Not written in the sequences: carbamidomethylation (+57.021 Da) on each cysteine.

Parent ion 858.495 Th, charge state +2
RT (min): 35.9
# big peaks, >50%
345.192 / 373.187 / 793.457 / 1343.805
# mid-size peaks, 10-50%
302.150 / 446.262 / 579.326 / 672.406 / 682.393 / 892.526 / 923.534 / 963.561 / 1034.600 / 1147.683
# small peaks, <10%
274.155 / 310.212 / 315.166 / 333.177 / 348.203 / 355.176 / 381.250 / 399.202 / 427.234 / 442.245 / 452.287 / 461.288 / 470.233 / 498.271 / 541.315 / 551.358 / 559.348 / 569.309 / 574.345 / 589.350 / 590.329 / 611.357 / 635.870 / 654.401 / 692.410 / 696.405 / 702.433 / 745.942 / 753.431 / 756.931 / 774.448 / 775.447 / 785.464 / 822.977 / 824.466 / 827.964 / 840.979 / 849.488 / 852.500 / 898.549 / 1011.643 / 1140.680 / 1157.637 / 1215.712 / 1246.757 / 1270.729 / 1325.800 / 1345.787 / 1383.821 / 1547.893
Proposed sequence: APGFPVLAAVPHIIEGK
Probability correct: 99%
Molecular formula: C82H130N20O20; Calculated mass: 1714.9770 Da; Share of listed intensity explained: 93%; Cleavages seen: 15 of 16; Protein's organism: Myxococcus xanthus; Observed mass: 1714.975 Da; Stretches of unproven order: G16-K17
Interpreted peaks:
302.150,PGF internal
310.212,PVL internal
315.166,y3-H2O+
333.177,y3+
345.192,a4+
348.203,PHI internal
355.176,b4-H2O+
373.187,b4+
381.250,PVLA internal
399.202,PGFP internal
446.262,y4+
452.287,PVLAA internal
461.288,PHII internal
498.271,PGFPV internal
541.315,a6+
551.358,PVLAAV internal
559.348,y5+
569.309,b6+
574.345,y11++
579.326,b12++
590.329,PHIIE internal
611.357,PGFPVL internal
635.870,b13++
654.401,a7+
672.406,y13++
682.393,b7+
692.410,b14++
696.405,y6+
745.942,y14++
753.431,b8+
756.931,b15++
774.448,y15++
775.447,y7-H2O+
793.457,y7+
822.977,y16++
824.466,b9+
849.488,precursor-H2O++
892.526,y8+
923.534,b10+
963.561,y9+
1034.600,y10+
1147.683,y11+
1157.637,b12+
1246.757,y12+
1270.729,b13+
1325.800,y13-H2O+
1343.805,y13+
1383.821,b14+
1547.893,y15+

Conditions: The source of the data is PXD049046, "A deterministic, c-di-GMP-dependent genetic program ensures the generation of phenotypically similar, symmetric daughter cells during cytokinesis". Material from Myxococcus xanthus was analysed. Experimental condition: material: cells; treatment: biotin 100 µM and cephalexin 35 µg/ml; time: 4 h; medium: 1% CTT liquid medium; extract: streptavidin enrichment of biotinylated proteins, on-bead tryptic digest. Protease used: trypsin. MS/MS on Orbitrap Exploris 480, fragmentation by HCD.